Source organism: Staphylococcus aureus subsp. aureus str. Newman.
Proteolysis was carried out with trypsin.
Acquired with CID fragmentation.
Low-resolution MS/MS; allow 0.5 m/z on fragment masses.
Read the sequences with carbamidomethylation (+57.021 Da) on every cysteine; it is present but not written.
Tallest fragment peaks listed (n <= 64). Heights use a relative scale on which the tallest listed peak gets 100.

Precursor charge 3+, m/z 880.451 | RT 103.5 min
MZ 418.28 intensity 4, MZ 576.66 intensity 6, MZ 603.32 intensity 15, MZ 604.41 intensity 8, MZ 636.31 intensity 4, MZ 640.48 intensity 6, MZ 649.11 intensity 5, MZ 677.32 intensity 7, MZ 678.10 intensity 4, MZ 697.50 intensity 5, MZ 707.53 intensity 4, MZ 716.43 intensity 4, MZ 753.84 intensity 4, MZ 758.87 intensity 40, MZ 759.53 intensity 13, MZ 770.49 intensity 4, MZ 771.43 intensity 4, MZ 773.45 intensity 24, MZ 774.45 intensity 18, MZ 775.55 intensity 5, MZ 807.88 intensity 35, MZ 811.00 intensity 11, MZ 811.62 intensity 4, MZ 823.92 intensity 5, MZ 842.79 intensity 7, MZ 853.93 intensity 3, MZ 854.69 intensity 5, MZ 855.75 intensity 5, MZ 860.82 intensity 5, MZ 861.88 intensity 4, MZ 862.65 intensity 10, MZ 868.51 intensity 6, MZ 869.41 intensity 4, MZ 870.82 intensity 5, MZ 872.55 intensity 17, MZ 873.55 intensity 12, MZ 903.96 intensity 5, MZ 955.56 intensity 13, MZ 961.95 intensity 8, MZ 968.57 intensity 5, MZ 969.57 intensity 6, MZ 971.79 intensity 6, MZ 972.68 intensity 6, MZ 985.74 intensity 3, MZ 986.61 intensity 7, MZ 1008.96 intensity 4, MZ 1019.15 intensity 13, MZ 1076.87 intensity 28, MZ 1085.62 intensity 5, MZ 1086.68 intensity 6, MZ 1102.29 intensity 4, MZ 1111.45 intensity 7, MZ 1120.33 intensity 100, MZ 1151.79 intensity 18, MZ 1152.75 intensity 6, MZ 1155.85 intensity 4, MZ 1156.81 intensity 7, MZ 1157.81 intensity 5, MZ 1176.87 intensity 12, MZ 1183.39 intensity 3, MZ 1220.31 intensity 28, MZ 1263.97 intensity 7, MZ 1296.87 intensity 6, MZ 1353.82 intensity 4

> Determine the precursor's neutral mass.
First m/z − 1.00728, then × 3: 2638.331 Da.

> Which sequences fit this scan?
{"LSSISDDDSVNLNKPVTFANAYLR": 0.99}

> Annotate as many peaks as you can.
b_6 at 603.32, b_6 M+1 at 604.41, y_5 at 636.31, y_12++ at 697.50, y_6 at 707.53, y_22-H2O+++ at 807.88, y_14++ at 811.00, y_8 at 955.56, y_18++ at 1019.15, y_19++ at 1076.87, y_20++ at 1120.33, y_10 at 1151.79, y_10 M+1 at 1152.75, y_21++ or b_22++ at 1176.87, y_22++ at 1220.31

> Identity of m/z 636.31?
At m/z 636.31 the ion is y_5, which denotes the last 5 residues (NAYLR), charge 1+.

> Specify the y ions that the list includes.
y5, y6, y8, y10, y12, y14, y18, y19, y20 and y22.

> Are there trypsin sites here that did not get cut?
None were missed.